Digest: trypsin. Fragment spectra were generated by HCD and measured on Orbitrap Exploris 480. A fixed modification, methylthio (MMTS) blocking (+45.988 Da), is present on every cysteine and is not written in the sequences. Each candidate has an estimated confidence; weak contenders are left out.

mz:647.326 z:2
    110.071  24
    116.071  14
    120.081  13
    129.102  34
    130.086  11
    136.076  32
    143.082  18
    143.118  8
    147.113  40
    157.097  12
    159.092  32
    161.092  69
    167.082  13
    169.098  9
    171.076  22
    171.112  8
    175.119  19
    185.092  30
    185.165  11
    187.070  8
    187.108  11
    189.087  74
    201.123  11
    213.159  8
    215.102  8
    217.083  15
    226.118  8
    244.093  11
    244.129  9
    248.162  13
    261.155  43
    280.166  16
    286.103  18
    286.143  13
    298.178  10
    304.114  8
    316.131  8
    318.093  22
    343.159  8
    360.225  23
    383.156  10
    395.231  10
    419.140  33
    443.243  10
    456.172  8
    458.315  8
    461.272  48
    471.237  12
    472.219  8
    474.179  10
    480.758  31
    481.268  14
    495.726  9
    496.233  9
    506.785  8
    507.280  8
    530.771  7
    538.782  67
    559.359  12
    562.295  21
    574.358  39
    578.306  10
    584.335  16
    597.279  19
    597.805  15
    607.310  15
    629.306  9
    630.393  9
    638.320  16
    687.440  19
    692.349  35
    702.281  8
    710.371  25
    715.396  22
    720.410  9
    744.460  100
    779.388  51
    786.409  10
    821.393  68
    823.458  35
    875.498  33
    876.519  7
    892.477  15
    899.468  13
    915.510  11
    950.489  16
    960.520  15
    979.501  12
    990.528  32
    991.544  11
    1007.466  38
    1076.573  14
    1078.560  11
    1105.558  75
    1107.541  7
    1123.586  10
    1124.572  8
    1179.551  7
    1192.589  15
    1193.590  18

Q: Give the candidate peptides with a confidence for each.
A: TSDDMGLLTVNK - 99%

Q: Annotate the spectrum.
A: 147.113 [y1], 261.155 [y2], 360.225 [y3], 461.272 [y4], 574.358 [y5], 687.440 [y6], 744.460 [y7], 875.498 [y8], 990.528 [y9], 1105.558 [y10], 1192.589 [y11], 189.087 [b2], 304.114 [b3], 419.140 [b4], 129.102 [y1-18], 130.086 [y1-17], 244.129 [y2-17], 171.076 [b2-18], 286.103 [b3-18], 702.281 [b7-18], 161.092 [a2], 638.320 [precursor-18(2+)], 318.093 [int(SDD)], 1193.590 [y11+i]
Likely also present: VAYHLLSDFTK/2 at m/z 647.35, with 171.112 [b2], 248.162 [y2], 395.231 [y3], 471.237 [b4], 710.371 [y6], 823.458 [y7], 899.468 [b8], 960.520 [y8], 1123.586 [y9]